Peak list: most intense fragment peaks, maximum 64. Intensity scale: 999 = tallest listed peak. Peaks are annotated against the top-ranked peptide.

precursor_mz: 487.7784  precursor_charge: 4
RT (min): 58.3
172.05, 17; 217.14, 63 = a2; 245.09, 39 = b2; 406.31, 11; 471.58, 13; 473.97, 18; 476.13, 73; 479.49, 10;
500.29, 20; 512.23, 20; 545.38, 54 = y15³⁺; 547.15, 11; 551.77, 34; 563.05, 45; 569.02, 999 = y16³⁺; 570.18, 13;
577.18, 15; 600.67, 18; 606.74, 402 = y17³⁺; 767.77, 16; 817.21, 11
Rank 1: MLAVDHEGVKPDILILGK, 85%
PTMs: none; Calculated monoisotopic mass: 1947.0863 Da; Mass error: -0.9 ppm; Share of listed intensity explained: 82%; Bonds covered: 3 of 17; Neutral mass: 1947.084 Da; Termini: one end was not made by the enzyme; Order not shown by the fragments: V4-K18

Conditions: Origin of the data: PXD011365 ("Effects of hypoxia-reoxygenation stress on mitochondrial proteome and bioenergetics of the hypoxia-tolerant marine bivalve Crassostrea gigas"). The sample was taken from Magallana gigas. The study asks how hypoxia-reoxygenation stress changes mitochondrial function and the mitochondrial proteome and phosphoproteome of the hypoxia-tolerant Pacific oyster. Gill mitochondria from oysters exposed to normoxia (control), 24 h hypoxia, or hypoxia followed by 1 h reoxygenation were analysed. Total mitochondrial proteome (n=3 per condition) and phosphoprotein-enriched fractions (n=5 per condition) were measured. Sample details: material: gill mitochondria. Cleaved with trypsin. Peptide fragmentation: CID. Expect fragment mass errors of up to 0.5 m/z.